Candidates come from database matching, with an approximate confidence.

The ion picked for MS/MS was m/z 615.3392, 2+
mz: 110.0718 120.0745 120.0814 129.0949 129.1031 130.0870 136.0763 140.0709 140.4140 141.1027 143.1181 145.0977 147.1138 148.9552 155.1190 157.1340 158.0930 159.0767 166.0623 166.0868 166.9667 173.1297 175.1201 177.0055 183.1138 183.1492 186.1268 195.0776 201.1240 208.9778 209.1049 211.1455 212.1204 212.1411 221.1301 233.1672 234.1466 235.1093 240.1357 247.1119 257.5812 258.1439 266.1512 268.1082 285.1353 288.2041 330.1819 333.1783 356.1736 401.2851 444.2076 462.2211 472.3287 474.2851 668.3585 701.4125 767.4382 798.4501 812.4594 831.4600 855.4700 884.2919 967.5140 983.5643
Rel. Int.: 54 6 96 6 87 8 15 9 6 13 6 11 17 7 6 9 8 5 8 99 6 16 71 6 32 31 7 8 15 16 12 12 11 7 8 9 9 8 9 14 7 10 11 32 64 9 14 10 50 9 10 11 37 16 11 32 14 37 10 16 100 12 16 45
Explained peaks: 175.1201 y1, 288.2041 y2, 401.2851 y3, 472.3287 y4, 798.4501 y7, 855.4700 y8, 983.5643 y9, 247.1119 b2, 158.0930 y1-NH3, 183.1138 b2-CH4SO
Leading candidate: VM(ox)KGPNDALLR (very strong, 99%)
Error: +3.3 ppm
Bond coverage: 7 of 10
Order taken from the database: V1-M2, P5-D7

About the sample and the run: The sample was taken from Homo sapiens. The fragments were produced by HCD.